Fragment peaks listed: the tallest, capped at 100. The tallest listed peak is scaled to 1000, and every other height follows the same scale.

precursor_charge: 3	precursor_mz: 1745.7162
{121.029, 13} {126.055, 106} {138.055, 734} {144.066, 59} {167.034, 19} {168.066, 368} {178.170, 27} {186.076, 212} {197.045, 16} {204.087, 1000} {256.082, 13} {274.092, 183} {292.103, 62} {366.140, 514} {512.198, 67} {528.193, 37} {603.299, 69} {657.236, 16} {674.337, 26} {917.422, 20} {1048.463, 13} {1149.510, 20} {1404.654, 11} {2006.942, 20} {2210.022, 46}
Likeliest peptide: AVISMLNETMNEAPEETK, glycosylated (about 3227 Da of glycan, composition uncertain), taking the precursor as the M+1 isotope peak
Assignment confidence: highly likely
Peak labels:
HexNAc: 204.09
HexNAc fragment: 138.06
HexHexNAc: 366.14
HexNAc-2H2O: 168.07
HexNAc-H2O: 186.08
NeuAc-H2O: 274.09
y5: 603.30
HexHexNAcFuc: 512.20
NeuAc: 292.10
HexNAc fragment: 144.07
Y1: 2210.02
Hex2HexNAc: 528.19
y6: 674.34
y8: 917.42
Y0: 2006.94
y10: 1149.51
HexHexNAcNeuAc: 657.24
y9: 1048.46
b13: 1404.65

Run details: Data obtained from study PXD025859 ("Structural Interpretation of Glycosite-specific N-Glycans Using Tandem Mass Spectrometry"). The study develops StrucGP, an algorithm for interpreting site-specific N-glycan structures on intact glycopeptides from tandem mass spectra. Intact glycopeptides from mouse brain, Drosophila cells and a mixture of four standard glycoproteins were analysed, using different combinations of desalting and enrichment columns and exoglycosidase digestions (sialidase, fucosidase, hexosaminidase, galactosidase) to validate the structure assignments. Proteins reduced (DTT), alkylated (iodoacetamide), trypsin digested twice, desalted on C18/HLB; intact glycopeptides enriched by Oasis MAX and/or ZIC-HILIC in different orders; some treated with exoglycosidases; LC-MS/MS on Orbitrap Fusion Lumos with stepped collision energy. Recorded for this sample: organism: Mus musculus; material: brain; treatment: untreated; extract: C18 desalting, MAX then HILIC glycopeptide enrichment. Proteolysis was carried out with trypsin. Spectra were acquired by HCD fragmentation; the instrument was Orbitrap Fusion Lumos.